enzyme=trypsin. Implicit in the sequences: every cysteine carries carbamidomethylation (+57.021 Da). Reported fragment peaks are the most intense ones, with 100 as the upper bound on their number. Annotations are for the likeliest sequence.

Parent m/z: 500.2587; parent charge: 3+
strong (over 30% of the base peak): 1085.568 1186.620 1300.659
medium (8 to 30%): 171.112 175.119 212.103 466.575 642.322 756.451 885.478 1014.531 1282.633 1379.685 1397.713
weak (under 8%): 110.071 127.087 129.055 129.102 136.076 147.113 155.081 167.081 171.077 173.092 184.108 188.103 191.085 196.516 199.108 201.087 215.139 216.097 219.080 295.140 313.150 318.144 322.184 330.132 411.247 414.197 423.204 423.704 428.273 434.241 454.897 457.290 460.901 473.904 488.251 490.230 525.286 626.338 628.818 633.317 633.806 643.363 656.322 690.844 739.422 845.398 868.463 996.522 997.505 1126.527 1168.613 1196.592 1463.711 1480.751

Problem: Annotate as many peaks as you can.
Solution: 1300.659 [y_11]; 1186.620 [y_10]; 1085.568 [y_9]; 466.575 [y_12^3]; 1397.713 [y_12]; 1014.531 [y_8]; 756.451 [y_6]; 642.322 [y_11-NH3^2]; 171.112 [a_2]; 175.119 [y_1]; 212.103 [internal PN]; 199.108 [b_2]; 1168.613 [y_10-H2O]; 626.338 [y_5-NH3]; 216.097 [internal NT]; 295.140 [b_3-H2O]; 411.247 [y_3-NH3]; 313.150 [b_3]; 690.844 [y_12-NH3^2]; 996.522 [y_8-H2O]; 525.286 [y_4-NH3]; 173.092 [internal TA]; 428.273 [y_3]; 739.422 [y_6-NH3]; 184.108 [internal PN-CO]; 868.463 [y_7-NH3]; 215.139 [internal IT]; 155.081 [internal TA-H2O]; 188.103 [internal NT-CO]; 322.184 [y_5^2]; 434.241 [y_7-H2O^2]; 414.197 [b_4]; 997.505 [y_8-NH3]; 201.087 [internal AE]; 643.363 [y_5]

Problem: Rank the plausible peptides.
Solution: TPNTAEEITNPRR, 0.99